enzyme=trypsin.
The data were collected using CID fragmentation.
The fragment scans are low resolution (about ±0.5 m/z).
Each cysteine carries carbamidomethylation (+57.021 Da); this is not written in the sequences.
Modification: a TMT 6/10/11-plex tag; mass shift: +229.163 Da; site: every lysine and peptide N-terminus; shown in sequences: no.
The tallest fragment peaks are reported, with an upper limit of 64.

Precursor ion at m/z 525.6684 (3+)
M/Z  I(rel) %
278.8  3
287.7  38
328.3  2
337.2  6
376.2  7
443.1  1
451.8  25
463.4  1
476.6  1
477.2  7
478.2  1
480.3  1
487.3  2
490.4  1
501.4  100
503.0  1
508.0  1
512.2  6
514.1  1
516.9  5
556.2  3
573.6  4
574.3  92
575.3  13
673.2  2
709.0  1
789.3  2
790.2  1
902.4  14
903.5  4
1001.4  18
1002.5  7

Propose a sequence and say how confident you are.
FLADLLVPTK
Match probability: 99%

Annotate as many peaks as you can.
501.4: b7^2, 574.3: y3, 287.7: y3^2, 451.8: b6^2, 1001.4: b7, 902.4: b6, 575.3: y3 isotope, 477.2: y2, 1002.5: b7 isotope, 376.2: y1, 337.2: y4^2, 903.5: b6 isotope, 556.2: y3-H2O, 789.3: b5, 790.2: b5 isotope, 478.2: y2 isotope

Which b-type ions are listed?
b5, b6 and b7.

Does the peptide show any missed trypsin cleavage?
The peptide contains none.

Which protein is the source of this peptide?
Glutathione S-transferase LANCL1 (LANCL1, O43813), residues 382 to 391.